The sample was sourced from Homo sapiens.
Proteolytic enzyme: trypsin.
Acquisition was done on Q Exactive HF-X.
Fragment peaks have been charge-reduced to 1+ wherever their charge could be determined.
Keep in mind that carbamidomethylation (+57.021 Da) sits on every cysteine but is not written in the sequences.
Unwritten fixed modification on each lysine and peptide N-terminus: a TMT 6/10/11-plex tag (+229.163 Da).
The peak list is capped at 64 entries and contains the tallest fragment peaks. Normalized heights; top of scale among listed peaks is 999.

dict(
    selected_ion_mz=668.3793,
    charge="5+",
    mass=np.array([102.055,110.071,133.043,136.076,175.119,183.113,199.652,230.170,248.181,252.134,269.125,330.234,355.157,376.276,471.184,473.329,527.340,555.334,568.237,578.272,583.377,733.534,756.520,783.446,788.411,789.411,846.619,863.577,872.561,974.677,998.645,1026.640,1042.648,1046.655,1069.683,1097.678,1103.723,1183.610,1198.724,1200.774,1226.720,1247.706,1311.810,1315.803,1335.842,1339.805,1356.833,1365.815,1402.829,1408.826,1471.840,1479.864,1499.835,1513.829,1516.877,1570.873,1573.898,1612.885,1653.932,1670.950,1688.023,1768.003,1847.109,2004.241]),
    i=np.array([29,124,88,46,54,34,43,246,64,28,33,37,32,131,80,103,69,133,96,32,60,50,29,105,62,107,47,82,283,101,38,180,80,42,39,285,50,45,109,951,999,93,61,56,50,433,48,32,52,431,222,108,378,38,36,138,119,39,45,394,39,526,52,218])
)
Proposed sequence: IKYYAELCAPPGNSDPEQLKK
Est. probability: 0.99
Modified residues: only the fixed ones
Elemental formula: C140[13C]16H249N31[15N]4O42S
Theoretical neutral mass: 3336.8563 Da
Share of listed intensity explained: 70%
Stretches of unproven order: I1-Y3
Fragment annotation: 102.055 [immonium E], 133.043 [immonium C(cam)], 136.076 [immonium Y], 230.170 [tag ion], 252.134 [internal PPG], 269.125 [internal PGN], 376.276 [y1], 471.184 [internal PGNSD], 568.237 [internal PPGNSD], 733.534 [y2], 846.619 [y3], 863.577 [b3], 974.677 [y4], 998.645 [a4], 1026.640 [b4], 1069.683 [a5], 1097.678 [b5], 1103.723 [y5], 1198.724 [a6], 1200.774 [y6], 1226.720 [b6], 1311.810 [a7], 1315.803 [y7], 1339.805 [b7], 1402.829 [y8], 1471.840 [a8], 1499.835 [b8], 1516.877 [y9], 1570.873 [b9], 1573.898 [y10], 1653.932 [y11-NH3], 1670.950 [y11], 1768.003 [y12]